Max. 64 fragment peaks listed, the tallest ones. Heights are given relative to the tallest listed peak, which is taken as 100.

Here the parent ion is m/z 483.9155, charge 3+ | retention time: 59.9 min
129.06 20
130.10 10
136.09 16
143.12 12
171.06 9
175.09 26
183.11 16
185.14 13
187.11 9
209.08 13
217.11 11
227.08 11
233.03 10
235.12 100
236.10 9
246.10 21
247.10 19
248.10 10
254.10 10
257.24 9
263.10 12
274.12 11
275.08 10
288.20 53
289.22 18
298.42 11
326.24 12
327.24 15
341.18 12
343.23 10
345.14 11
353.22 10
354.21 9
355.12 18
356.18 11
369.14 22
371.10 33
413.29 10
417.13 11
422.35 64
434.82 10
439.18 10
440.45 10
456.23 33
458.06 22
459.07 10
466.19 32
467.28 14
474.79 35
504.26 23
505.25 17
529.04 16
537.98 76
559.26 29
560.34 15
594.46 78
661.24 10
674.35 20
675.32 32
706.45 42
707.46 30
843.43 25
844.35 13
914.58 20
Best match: DFIC(+57.02)AHFTLVAR (confident, 99%)
Elemental formula: C66H100N18O17S | Protein: Kelch-like protein 40 (KLHL40, Q2TBA0) | Residues: 154-165 | Order not fixed by the main ion series: D1-F2, T8-L9
What each peak is: 175.09 -> y1 | 246.10 -> y2 | 345.14 -> y3 | 559.26 -> y5 | 706.45 -> y6 | 843.43 -> y7 | 422.35 -> y7(2+) | 914.58 -> y8 | 537.98 -> y9(2+) | 594.46 -> y10(2+) | 263.10 -> b2 | 235.12 -> a2 | 458.06 -> y8(2+) or y4 | 844.35 -> y7 isotope

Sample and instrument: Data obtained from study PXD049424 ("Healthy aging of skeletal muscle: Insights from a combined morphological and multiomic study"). The material is from Homo sapiens. Sample conditions: material: skeletal muscle biopsy; clinical group: healthy (no neuromuscular disorder); extract: whole tissue protein lysate, tryptic digest. The peptides result from digestion with trypsin. Mass spectrometer Orbitrap Fusion Lumos, fragmentation HCD. Fragment tolerance: 0.5 m/z.